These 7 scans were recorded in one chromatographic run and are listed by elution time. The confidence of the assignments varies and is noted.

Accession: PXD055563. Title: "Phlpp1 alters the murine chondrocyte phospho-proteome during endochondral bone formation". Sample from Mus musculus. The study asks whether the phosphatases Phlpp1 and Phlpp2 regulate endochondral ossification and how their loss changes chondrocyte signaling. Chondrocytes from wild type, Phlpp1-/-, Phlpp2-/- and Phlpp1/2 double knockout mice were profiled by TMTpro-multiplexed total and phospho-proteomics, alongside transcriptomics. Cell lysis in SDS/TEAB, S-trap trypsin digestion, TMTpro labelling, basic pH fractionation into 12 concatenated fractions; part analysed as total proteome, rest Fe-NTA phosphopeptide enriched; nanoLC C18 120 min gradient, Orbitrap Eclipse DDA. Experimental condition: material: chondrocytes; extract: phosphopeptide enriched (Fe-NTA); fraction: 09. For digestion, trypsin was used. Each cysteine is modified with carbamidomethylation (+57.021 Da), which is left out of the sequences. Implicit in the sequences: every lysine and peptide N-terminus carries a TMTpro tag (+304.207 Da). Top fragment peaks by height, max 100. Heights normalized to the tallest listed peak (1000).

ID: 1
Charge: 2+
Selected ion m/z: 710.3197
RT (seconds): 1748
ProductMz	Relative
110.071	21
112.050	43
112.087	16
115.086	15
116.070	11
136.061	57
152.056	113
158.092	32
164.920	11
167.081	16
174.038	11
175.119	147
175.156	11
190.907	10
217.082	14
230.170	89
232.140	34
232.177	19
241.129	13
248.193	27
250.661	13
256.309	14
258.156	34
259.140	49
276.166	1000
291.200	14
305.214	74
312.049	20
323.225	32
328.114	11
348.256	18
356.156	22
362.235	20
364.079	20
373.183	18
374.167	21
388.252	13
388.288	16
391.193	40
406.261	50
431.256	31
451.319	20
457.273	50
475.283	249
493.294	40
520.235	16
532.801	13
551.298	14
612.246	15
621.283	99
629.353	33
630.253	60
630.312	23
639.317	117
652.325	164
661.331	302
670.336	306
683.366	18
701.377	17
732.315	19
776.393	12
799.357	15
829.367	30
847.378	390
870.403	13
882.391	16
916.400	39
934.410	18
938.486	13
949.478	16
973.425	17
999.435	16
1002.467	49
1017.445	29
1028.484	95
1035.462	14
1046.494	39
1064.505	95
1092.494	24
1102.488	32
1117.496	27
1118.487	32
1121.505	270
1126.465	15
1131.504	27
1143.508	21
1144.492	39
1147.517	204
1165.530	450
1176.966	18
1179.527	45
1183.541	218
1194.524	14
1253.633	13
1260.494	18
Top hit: TS(ph)PETEDTR (high)
Elemental formula: C48[13C]7H92N13[15N]2O26P; Bond coverage: 7 of 8; Protein's organism: Mus musculus
Fragment assignments:
- 112.087: immonium R-NH3
- 158.092: y1-NH3
- 175.119: y1
- 217.082: int(DT)
- 258.156: y2-H2O
- 259.140: y2-NH3
- 276.166: y2
- 305.214: intact tag
- 373.183: y3-H2O
- 374.167: y3-NH3
- 391.193: y3
- 406.261: b1
- 475.283: b2-H3PO4
- 520.235: y4
- 621.283: y5
- 661.331: p-H3PO4^2
- 701.377: b4-H3PO4
- 732.315: y6-H2O
- 799.357: b4
- 829.367: y7-H2O
- 847.378: y7
- 882.391: b5-H2O
- 916.400: y8-H3PO4
- 1046.494: b7-H3PO4
- 1126.465: b7-H2O

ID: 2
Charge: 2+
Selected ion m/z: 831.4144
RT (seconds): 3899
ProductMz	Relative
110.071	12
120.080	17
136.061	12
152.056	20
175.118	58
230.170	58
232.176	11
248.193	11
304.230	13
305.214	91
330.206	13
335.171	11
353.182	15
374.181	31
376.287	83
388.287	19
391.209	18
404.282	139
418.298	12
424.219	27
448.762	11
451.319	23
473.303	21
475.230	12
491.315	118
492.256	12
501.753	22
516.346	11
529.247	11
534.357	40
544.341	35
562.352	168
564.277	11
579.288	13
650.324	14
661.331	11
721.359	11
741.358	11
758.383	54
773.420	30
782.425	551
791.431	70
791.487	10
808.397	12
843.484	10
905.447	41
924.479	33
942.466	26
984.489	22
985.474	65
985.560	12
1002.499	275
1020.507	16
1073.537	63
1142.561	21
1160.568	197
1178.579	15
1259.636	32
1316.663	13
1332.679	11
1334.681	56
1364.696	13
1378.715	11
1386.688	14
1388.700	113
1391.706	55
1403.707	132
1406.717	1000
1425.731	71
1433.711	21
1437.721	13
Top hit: VSAPPSAASTFS(ph)R (fairly high); alternatively VSAPPSAAST(ph)FSR (very low)
The peaks do not settle the modification site.
Elemental formula: C63[13C]7H114N17[15N]2O25P; Bond coverage: 6 of 12; Protein's organism: Mus musculus
Fragment assignments for the first candidate:
- 120.080: immonium F
- 175.118: y1
- 305.214: intact tag
- 353.182: int(SAPP)
- 376.287: a1
- 391.209: y3-H3PO4
- 404.282: b1
- 424.219: int(PPSAA)
- 473.303: b2-H2O
- 491.315: b2
- 492.256: y4-H3PO4
- 501.753: y10-H3PO4^2
- 534.357: a3
- 544.341: b3-H2O
- 562.352: b3
- 579.288: y5-H3PO4
- 650.324: y6-H3PO4
- 721.359: y7-H3PO4
- 782.425: p-H3PO4^2
- 808.397: y8-H3PO4
- 843.484: b6
- 905.447: y9-H3PO4
- 985.560: b8
- 1002.499: y10-H3PO4
- 1073.537: y11-H3PO4
- 1160.568: y12-H3PO4

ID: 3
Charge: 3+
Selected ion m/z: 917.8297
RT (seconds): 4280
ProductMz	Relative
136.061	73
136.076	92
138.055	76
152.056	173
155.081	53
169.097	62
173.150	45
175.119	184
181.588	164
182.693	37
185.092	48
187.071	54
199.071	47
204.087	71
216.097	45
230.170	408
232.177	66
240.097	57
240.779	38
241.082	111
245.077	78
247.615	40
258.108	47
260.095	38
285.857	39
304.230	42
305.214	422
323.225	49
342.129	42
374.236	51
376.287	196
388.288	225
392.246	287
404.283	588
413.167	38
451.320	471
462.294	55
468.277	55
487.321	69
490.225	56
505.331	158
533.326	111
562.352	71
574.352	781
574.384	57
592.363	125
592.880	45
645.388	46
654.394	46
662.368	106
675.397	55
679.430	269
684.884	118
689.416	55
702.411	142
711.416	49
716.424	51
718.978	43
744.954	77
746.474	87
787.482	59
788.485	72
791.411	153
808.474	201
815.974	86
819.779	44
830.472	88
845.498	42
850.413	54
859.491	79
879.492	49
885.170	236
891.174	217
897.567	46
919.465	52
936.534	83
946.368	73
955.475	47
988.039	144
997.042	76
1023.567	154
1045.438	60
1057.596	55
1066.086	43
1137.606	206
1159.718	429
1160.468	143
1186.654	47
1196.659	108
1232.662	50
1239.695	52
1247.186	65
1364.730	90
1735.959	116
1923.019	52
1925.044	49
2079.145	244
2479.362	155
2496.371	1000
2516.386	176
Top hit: SLS(ph)PGKENINSQEVEK (high)
Elemental formula: C97[13C]21H199N24[15N]6O41P; Bond coverage: 9 of 15; Protein's organism: Mus musculus
Fragment assignments:
- 305.214: intact tag
- 392.246: b1
- 451.320: y1
- 487.321: b2-H2O
- 505.331: b2
- 562.352: y2-H2O
- 574.352: b3-H3PO4
- 645.388: b7-H3PO4^2
- 679.430: y3
- 702.411: b8-H3PO4^2
- 716.424: int(PGKE)
- 808.474: y4
- 815.974: b10-H3PO4^2
- 830.472: int(PGKEN)
- 859.491: b11-H3PO4^2
- 885.170: p-H3PO4^3
- 936.534: y5
- 988.039: b13-H3PO4^2
- 1023.567: y6
- 1137.606: y7
- 1364.730: y9

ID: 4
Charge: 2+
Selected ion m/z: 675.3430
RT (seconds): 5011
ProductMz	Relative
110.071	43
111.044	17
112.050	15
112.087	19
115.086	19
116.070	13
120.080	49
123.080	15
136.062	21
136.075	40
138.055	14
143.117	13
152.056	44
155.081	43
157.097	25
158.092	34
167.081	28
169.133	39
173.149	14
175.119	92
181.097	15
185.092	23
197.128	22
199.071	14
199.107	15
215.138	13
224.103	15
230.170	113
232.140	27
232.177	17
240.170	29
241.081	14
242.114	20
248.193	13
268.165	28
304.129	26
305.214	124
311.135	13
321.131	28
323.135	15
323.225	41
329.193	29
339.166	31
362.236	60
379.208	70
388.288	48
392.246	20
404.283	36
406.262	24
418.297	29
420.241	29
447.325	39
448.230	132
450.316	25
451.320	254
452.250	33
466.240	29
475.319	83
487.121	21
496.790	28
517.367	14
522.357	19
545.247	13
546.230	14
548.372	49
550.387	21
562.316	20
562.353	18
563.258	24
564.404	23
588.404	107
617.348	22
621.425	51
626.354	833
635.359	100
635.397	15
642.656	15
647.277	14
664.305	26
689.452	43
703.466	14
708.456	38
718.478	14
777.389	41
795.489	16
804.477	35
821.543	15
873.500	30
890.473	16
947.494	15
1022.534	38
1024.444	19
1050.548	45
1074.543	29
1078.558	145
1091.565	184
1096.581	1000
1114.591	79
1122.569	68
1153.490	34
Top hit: GIITDS(ph)FGR (low); alternatively GILTDS(ph)FGR (low)
Leucine and isoleucine cannot be told apart here.
Fragment assignments for the first candidate:
- 112.087: immonium R-NH3
- 120.080: immonium F
- 158.092: y1-NH3
- 175.119: y1
- 232.140: y2
- 305.214: intact tag
- 362.236: b1
- 379.208: y3
- 447.325: a2
- 448.230: y4-H3PO4
- 475.319: b2
- 487.121: int(DS(ph)FG)
- 563.258: y5-H3PO4
- 588.404: b3
- 626.354: p-H3PO4^2
- 664.305: y6-H3PO4
- 689.452: b4
- 777.389: y7-H3PO4
- 804.477: b5
- 873.500: b6-H3PO4
- 890.473: y8-H3PO4

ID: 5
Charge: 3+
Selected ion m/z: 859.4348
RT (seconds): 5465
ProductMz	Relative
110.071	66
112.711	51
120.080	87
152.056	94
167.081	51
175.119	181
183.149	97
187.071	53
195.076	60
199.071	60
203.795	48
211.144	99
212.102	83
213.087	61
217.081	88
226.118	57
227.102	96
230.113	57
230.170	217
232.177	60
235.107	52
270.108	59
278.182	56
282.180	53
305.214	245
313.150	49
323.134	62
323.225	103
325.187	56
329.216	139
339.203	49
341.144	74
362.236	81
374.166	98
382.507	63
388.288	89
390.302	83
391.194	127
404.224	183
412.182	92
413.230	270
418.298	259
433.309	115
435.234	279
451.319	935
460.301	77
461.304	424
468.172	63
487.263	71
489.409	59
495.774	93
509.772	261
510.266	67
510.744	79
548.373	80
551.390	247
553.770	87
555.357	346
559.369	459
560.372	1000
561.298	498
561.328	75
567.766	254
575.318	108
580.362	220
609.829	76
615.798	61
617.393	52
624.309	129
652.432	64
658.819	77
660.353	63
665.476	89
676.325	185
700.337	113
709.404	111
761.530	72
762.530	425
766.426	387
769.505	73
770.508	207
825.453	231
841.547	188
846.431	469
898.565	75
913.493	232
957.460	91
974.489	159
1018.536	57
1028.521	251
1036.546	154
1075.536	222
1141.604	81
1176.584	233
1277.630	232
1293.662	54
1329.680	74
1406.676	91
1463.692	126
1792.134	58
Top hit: LHSS(ph)NPNLSTLDFGEEK (low); alternatively LHS(ph)SNPNLSTLDFGEEK (low)
The peaks do not settle the modification site.
Fragment assignments for the first candidate:
- 110.071: immonium H
- 120.080: immonium F
- 278.182: b2^2
- 305.214: intact tag
- 325.187: int(PNL)
- 390.302: a1
- 413.230: b5-H3PO4^2
- 418.298: b1
- 433.309: y1-H2O
- 451.319: y1
- 510.744: b6^2
- 555.357: b2
- 567.766: b7^2
- 575.318: b8-H3PO4^2
- 580.362: y2
- 615.798: b8-NH3^2
- 624.309: b8^2
- 658.819: b9-H2O^2
- 709.404: y3
- 766.426: y4
- 825.453: b5-H3PO4
- 913.493: y5
- 1028.521: y6
- 1036.546: b7-H3PO4
- 1141.604: y7
- 1329.680: y9

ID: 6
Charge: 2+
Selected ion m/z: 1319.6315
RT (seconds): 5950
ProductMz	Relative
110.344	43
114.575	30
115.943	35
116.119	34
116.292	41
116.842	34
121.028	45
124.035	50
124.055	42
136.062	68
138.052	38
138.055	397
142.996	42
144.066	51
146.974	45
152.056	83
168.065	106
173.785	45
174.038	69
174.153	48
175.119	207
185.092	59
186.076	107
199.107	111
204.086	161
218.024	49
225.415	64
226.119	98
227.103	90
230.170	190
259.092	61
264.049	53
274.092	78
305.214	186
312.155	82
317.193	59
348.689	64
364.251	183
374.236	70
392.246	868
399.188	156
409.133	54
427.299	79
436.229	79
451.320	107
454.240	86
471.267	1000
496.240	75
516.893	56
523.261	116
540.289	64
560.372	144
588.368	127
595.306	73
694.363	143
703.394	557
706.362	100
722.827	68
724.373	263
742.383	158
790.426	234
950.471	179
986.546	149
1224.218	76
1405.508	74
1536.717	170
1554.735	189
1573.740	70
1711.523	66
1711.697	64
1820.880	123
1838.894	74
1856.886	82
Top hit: SPVDSPVPASMFAPEPSS(ph)PGAAR (fairly high)
Elemental formula: C106[13C]7H178N27[15N]2O39PS; Bond coverage: 8 of 22; Protein's organism: Mus musculus
Fragment assignments:
- 175.119: y1
- 185.092: int(SP)
- 199.107: int(PE-CO)
- 226.119: int(PGA)
- 227.103: int(PE)
- 305.214: intact tag
- 312.155: int(PVD)
- 317.193: y3
- 364.251: a1
- 392.246: b1
- 399.188: int(PVDS)
- 454.240: y5-NH3
- 471.267: y5
- 496.240: int(PVDSP)
- 540.289: y6-H3PO4
- 560.372: a3
- 588.368: b3
- 595.306: int(PVDSPV)
- 703.394: b4
- 724.373: y8-H3PO4
- 790.426: b5
- 950.471: y10-H3PO4
- 986.546: b7
- 1554.735: y16-H3PO4

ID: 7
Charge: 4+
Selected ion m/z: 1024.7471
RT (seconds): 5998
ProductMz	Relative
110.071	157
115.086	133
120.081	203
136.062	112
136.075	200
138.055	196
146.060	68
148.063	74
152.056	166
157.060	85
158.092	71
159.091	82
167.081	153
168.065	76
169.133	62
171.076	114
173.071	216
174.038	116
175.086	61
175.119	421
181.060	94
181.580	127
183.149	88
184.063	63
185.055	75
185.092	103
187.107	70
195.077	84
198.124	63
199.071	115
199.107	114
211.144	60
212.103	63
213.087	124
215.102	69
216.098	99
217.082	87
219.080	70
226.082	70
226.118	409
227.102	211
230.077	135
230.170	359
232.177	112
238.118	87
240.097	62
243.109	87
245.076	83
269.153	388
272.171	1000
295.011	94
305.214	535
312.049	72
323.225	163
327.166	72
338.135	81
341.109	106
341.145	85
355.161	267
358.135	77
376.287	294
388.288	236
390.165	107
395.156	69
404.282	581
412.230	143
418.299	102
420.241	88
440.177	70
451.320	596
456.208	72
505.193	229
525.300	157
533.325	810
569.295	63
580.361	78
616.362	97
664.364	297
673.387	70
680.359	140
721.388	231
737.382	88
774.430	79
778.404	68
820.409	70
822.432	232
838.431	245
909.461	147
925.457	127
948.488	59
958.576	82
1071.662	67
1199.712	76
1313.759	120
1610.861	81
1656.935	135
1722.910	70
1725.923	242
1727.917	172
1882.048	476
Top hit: VEM(ox)GTSSQNDVDM(ox)SWIPQETLNQINKAS(ph)PR (high)
Elemental formula: C157[13C]14H278N43[15N]4O62PS2; Bond coverage: 8 of 29; Protein's organism: Mus musculus
Fragment assignments:
- 158.092: y1-NH3
- 159.091: immonium W
- 175.119: y1
- 272.171: y2
- 305.214: intact tag
- 355.161: int(PQE)
- 358.135: int(QND)
- 376.287: a1
- 404.282: b1
- 412.230: y4-H3PO4
- 456.208: int(PQET)
- 533.325: b2
- 569.295: int(PQETL)
- 616.362: b3-CH4SO
- 673.387: b4-CH4SO
- 680.359: b3
- 737.382: b4
- 774.430: b5-CH4SO
- 838.431: b5
- 925.457: b6
- 958.576: y6-H3PO4
- 1071.662: y7-H3PO4
- 1199.712: y8-H3PO4
- 1313.759: y9-H3PO4
- 1656.935: y12-H3PO4
- 1882.048: y14-H3PO4